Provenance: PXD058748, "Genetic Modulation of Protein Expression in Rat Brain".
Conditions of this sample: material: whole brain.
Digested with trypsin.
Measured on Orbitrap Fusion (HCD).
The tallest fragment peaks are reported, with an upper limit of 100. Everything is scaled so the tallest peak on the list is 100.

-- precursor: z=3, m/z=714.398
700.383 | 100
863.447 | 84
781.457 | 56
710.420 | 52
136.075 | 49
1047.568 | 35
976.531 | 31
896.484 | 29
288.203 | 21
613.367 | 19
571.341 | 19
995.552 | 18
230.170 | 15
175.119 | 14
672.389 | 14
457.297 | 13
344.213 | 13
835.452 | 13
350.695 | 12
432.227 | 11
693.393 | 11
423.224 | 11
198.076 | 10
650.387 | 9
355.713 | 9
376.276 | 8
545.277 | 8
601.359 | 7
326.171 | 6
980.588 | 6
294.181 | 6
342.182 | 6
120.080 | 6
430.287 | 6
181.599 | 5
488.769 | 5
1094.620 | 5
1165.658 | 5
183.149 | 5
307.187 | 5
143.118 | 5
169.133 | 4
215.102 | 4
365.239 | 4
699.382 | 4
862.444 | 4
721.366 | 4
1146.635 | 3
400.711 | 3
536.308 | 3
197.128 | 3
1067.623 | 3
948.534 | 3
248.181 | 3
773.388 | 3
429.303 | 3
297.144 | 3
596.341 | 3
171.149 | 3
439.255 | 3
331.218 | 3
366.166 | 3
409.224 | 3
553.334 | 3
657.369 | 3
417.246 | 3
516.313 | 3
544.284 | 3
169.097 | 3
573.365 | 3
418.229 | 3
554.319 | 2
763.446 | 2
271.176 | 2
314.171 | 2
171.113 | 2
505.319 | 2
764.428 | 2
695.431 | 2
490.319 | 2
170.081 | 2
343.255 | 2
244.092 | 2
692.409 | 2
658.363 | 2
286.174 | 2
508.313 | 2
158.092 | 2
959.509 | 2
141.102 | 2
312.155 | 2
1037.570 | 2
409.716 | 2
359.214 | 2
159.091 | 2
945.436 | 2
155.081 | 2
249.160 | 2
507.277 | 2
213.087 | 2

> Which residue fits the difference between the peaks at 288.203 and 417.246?
Observed difference: 129.043. Matching residue: glutamate (E). Residue mass: 129.043.

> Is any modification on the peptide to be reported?
Yes, as follows: a TMT 6/10/11-plex tag on the N-terminus.

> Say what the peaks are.
immonium Y (136.08), int AP-CO (141.10), int AV-CO (143.12), y1-NH3 (158.09), int AP (169.10), int PV-CO (169.13), int AV (171.11), y1 (175.12), int PV (197.13), int VD (215.10), intact tag (230.17), int NE (244.09), y2-NH3 (271.18), y2 (288.20), int PPV (294.18), y5++ (307.19), int VVD (314.17), int PVE (326.17), b1 (344.21), y6++ (355.71), y3 (417.25), int PPVE (423.22), a2 (429.30), int PVEL (439.26), b2 (457.30), y4 (516.31), int PPVEL (536.31), b3-H2O (553.33), b3-NH3 (554.32), b3 (571.34), y5-NH3 (596.34), y5 (613.37), a4 (672.39), y6-H2O (692.41), y6-NH3 (693.39), b4 (700.38), y6 (710.42), y7-H2O (763.45), y7-NH3 (764.43), y7 (781.46), a5 (835.45), b5 (863.45), y8 (896.48), a6 (948.53), b6-NH3 (959.51), b6 (976.53), y9 (995.55), b7 (1047.57), y10 (1094.62), b8 (1146.64), y11 (1165.66)

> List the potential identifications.
- [+229.1629]-NINEYLAVVDAPPVELR, high